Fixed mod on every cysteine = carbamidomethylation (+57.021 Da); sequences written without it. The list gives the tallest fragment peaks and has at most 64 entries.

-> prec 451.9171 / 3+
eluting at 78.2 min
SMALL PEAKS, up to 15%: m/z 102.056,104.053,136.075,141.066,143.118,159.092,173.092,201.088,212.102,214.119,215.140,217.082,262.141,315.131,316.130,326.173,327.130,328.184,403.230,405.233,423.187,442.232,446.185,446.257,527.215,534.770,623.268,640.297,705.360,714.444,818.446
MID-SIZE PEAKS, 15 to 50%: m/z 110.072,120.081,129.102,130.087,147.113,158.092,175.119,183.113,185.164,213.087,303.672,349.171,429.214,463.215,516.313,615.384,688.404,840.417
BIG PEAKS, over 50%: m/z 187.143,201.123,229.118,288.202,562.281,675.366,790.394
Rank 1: AENPDIVVLDIR
ID confidence: high
Close rivals: -
Modified residues: none
Molecular formula: C59H100N16O20
Calculated mass: 1352.7300 Da
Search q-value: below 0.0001
Measured neutral mass: 1352.729 Da
Ions assigned: 175.119 -> y1, 288.202 -> y2, 403.230 -> y3, 516.313 -> y4, 615.384 -> y5, 714.444 -> y6, 201.088 -> b2, 315.131 -> b3, 527.215 -> b5, 640.297 -> b6, 158.092 -> y1-NH3, 623.268 -> b6-NH3, 173.092 -> a2, 326.173 -> internal PDI, 327.130 -> internal NPD, 102.056 -> imm. E

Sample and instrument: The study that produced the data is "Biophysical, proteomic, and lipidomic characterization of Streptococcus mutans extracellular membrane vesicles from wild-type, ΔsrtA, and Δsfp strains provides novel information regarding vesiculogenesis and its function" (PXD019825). The origin of the sample is Streptococcus mutans serotype C. Sample conditions: material: cytoplasmic membrane; medium: Terleckyj defined medium; genotype: wild type. The digesting enzyme was trypsin. The mass spectrometer used for acquisition was Q Exactive HF.